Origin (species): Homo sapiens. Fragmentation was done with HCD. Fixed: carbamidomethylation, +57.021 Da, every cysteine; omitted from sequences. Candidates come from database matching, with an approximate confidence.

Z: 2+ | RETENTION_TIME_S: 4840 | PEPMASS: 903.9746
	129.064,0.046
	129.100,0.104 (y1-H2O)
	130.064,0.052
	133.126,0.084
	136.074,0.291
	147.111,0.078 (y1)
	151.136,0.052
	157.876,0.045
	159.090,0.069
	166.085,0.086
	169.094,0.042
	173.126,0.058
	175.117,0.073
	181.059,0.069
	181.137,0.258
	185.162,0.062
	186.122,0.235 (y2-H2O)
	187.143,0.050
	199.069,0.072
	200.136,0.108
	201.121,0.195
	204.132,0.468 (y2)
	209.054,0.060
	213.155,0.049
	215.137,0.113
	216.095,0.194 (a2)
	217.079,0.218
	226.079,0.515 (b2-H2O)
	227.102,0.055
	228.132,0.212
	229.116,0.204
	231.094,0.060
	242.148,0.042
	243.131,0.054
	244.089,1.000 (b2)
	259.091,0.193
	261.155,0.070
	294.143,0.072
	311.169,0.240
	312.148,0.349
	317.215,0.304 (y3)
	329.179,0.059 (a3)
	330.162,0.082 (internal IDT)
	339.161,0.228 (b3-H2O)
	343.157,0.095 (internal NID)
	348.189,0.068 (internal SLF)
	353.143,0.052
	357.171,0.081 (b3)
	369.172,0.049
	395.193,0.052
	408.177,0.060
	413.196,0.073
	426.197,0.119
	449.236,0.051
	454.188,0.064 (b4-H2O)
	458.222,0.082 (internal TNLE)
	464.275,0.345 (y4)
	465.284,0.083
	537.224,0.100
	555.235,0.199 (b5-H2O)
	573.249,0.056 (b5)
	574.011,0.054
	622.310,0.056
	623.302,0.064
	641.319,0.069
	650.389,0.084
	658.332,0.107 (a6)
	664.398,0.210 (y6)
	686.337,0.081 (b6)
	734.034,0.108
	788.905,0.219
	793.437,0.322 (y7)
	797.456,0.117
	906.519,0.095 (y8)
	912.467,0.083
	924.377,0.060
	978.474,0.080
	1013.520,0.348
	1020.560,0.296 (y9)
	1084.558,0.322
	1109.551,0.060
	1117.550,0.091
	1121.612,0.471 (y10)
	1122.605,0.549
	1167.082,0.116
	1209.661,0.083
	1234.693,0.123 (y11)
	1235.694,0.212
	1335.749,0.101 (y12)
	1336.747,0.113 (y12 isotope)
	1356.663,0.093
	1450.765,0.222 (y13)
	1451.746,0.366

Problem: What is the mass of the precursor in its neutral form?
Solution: Taking the proton mass 1.00728 off the m/z and then multiplying by 2 gives 1805.935 Da.

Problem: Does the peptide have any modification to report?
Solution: Nope.

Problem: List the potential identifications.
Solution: ENIDTLTNLESLFLGK
Match probability: 99%
Not ruled out: none